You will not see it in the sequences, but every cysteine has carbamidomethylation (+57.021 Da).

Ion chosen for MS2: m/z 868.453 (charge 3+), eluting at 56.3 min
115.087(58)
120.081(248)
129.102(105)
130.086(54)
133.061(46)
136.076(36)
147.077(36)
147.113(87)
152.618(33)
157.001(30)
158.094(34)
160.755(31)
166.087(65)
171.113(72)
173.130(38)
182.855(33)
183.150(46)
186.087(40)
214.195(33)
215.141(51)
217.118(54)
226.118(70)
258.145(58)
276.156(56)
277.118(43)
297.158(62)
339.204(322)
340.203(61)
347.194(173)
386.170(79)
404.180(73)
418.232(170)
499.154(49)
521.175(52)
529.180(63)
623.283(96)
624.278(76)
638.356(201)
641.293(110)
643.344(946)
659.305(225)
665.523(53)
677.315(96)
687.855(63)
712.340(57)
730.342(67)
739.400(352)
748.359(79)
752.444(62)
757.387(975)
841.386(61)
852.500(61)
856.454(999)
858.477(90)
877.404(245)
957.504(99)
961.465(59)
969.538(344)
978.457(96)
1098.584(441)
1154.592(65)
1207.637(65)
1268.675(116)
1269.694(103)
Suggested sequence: SSGTASSVAFTPLQGLEIVNPQAAEK at M+1
Confidence: 90%
Alternatives: none
PTMs: none
Monoisotopic mass: 2601.3286 Da
Species: Homo sapiens
Observed mass: 2602.337 Da (M+1 peak)
Stretches of unproven order: S1-A5, S6-V8, A9-L16, P21-Q22
Interpreted peaks: imm. F at 120.081, y1-H2O at 129.102, y1-NH3 at 130.086, a2 at 147.077, y1 at 147.113, internal QG-CO at 158.094, internal VA at 171.113, internal QG at 186.087, internal PQ at 226.118, y2-H2O at 258.145, y2 at 276.156, internal PQA at 297.158, internal PLQ at 339.204, y3 at 347.194, b5-H2O at 386.170, b5 at 404.180, y4 at 418.232, internal PLQGLE at 638.356, y6 at 643.344, b8-H2O at 659.305, b8 at 677.315, b9-H2O at 730.342, y7 at 757.387, y8 at 856.454, b10-H2O at 877.404, y9 at 969.538, b11-H2O at 978.457, y10 at 1098.584

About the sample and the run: Sample organism: Homo sapiens. The proteins were cleaved with trypsin. The fragments were produced by HCD.